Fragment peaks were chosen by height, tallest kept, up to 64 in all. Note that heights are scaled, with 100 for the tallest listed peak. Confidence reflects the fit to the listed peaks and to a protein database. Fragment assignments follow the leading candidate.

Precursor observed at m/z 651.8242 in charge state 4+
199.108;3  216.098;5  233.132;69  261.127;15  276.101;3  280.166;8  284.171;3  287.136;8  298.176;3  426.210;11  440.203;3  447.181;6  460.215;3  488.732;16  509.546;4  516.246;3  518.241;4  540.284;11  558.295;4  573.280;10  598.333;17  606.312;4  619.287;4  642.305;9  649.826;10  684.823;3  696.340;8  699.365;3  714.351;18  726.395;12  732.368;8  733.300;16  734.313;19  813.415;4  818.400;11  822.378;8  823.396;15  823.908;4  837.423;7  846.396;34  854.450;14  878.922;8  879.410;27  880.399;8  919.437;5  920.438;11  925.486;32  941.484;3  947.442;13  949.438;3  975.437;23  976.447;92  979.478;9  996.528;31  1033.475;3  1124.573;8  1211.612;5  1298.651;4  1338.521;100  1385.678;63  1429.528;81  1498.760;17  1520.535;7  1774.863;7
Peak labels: y2 +HK at 284.171; y5 +SLN at 598.333; y6 +Q at 726.395; y7 +Q at 854.450; y8 +A at 925.486; y9 +A at 996.528; y10 +Q at 1124.573; y11 +S at 1211.612; y11++ at 606.312; y12 +S at 1298.651; y12++ at 649.826; y13 +S at 1385.678; y14 +I at 1498.760; y15++ +M[Oxidation] at 823.396; b2 +M[Oxidation]L at 261.127; b5 +PTV at 558.295; b7 +SS at 732.368; y7-NH3 at 837.423; y13-NH3++ at 684.823; y16-NH3++ at 878.922; b5-H2O at 540.284; b7-H2O at 714.351; b8-H2O at 813.415; b9-H2O at 941.484; a2 at 233.132; PT internal at 199.108; SQ internal at 216.098; QM[Oxidation] internal at 276.101; PTV-H2O internal at 280.166; SQA internal at 287.136; PTV internal at 298.176
Interpretation: M[Oxidation]LPTVSSVQM[Oxidation]ISSSQAAQQSLNHK
Conf.: 0.99
Other candidates: n/a
Mods: oxidation on M1 and oxidation on M10 | Precursor error: -0.2 ppm | Backbone bonds with an ion: 15 of 23 | From protein: PiggyBac transposable element-derived protein domain-containing protein (GSPATT00012475001, A0D1N4) | Protein's organism: Paramecium tetraurelia

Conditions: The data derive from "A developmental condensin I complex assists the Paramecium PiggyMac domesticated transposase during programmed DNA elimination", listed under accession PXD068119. The biological source of the sample is Paramecium tetraurelia. The peptides result from digestion with trypsin. MS/MS acquired on timsTOF Pro 2.